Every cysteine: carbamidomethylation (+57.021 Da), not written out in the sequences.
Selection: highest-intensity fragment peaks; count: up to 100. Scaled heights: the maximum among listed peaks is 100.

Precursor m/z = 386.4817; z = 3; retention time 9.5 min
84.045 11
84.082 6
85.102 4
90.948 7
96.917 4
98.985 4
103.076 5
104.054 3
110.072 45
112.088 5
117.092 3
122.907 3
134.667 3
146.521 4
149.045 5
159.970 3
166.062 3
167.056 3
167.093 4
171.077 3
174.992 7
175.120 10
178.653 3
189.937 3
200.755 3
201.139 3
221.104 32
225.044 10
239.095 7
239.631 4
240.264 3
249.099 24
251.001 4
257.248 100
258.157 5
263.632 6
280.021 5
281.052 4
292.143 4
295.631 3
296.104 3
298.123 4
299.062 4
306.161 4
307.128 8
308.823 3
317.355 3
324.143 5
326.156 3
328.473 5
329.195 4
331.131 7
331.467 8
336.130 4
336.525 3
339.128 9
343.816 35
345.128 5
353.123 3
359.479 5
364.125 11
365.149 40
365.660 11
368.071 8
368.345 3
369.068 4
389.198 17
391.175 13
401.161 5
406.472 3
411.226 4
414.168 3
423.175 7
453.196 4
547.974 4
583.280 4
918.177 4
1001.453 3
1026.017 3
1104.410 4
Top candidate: (pyro)-QHDM(ox)GHM(ox)MR (95%); or (pyro)-QHDM(ox)GHMM(ox)R (5%)
Too few site-determining ions to place the modification firmly.
PTMs: cyclisation to pyroglutamate on the N-terminus, oxidation on M4 and oxidation on M7
Chemical formula: C44H68N16O15S3
Measured neutral mass: 1156.423 Da
Residues the ladder does not order: Q1-H2
Marked peaks under the best match:
110.07	Imm-H
365.15	precursor-CH4SO(3+)
221.10	a(2)
249.10	b(2)
389.20	y(3)-CH4SO
84.05	a(1)
364.13	b(3)
175.12	y(1)
263.63	y(4)-CH4SO(2+)
324.14	y(5)(2+)
112.09	Imm-R-NH3
583.28	y(5)-CH4SO
453.20	y(3)
336.13	a(3)
306.16	y(2)
292.14	y(5)-CH4SO(2+)
295.63	y(4)(2+)
104.05	Imm-M
353.12	b(6)(2+)

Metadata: Sample from Homo sapiens. Experimental condition: material: pulmonary fibroblasts; fraction: gel band 3; extract: silver-stained gel band, in-gel tryptic digest. The protein sample was treated with trypsin for digestion. Spectra were recorded on Orbitrap Eclipse using HCD fragmentation.